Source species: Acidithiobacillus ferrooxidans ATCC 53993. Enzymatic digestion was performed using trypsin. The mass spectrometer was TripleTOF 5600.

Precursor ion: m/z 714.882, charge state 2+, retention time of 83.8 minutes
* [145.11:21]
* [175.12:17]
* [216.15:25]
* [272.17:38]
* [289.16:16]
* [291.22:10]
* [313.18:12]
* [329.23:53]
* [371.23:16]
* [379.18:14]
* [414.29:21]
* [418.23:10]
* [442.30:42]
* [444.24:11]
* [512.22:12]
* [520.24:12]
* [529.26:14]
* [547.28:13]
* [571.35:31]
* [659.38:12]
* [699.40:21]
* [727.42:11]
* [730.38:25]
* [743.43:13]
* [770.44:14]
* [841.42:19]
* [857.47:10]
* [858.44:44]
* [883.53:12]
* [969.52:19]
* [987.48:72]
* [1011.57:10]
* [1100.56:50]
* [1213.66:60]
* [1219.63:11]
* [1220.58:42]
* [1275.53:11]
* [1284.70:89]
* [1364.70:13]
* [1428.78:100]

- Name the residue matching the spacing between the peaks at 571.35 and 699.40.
  Subtraction gives 128.05, which matches the residue mass of glutamine (Q) (128.06).

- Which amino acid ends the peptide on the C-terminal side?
  Arginine, R.

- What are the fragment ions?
  175.12 -> y1 | 289.16 -> y2 | 730.38 -> y6 | 858.44 -> y7 | 987.48 -> y8 | 1100.56 -> y9 | 1213.66 -> y10 | 329.23 -> b2 | 571.35 -> b4 | 699.40 -> b5 | 883.53 -> b7 | 841.42 -> y7-NH3 | 1428.78 -> precursor | 145.11 -> whole tag

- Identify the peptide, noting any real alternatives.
  - [+144.1021]-ALLEQALQENR (prob. 90%)

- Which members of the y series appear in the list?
  y1, y2, y6, y7, y8, y9 and y10.

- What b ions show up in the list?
  b2, b4, b5 and b7.

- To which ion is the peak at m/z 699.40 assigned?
  Peak m/z 699.40 -> b5: the first 5 residues (ALLEQ), charge 1+.